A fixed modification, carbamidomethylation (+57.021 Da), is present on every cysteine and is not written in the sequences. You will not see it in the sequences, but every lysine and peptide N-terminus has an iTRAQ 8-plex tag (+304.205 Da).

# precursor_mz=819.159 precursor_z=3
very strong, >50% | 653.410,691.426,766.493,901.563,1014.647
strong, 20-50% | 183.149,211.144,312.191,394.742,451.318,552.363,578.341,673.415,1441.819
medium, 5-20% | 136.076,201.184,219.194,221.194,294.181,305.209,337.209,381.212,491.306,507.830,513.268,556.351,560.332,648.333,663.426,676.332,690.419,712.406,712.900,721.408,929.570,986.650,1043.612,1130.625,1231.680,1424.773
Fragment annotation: 451.318: y1 +K; 552.363: y2 +T; 653.410: y3 +T; 766.493: y4 +L; 929.570: y5 +Y; 1043.612: y6 +N; 1130.625: y7 +S; 1231.680: y8 +T; 1441.819: y10 +PL; 721.408: y10++; 491.306: b2 +SV; 578.341: b3 +S; 691.426: b4 +I; 901.563: b6 +PL; 1014.647: b7 +I; 1424.773: y10-NH3; 712.406: y10-H2O++; 712.900: y10-NH3++; 560.332: b3-H2O; 673.415: b4-H2O; 986.650: a7; 183.149: int(IP-CO); 211.144: int(IP); 294.181: int(PLT-H2O); 312.191: int(PLT); 513.268: int(PLTSN); 676.332: int(PLTSNY); 136.076: imm. Y; 305.209: tag ion
Candidate: SVSIPLIPLTSNYLTTK (firm)
Elemental formula: C99[13C]14H191N25[15N]2O32 | Calculated monoisotopic mass: 2454.4559 Da | Cleavages seen: 13 of 16 | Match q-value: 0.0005

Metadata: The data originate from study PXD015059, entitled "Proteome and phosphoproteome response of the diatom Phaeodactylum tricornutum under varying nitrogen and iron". Organism of origin: Phaeodactylum tricornutum. Experimental condition: material: cells. Protease used: trypsin. For these measurements the instrument was LTQ Orbitrap Velos.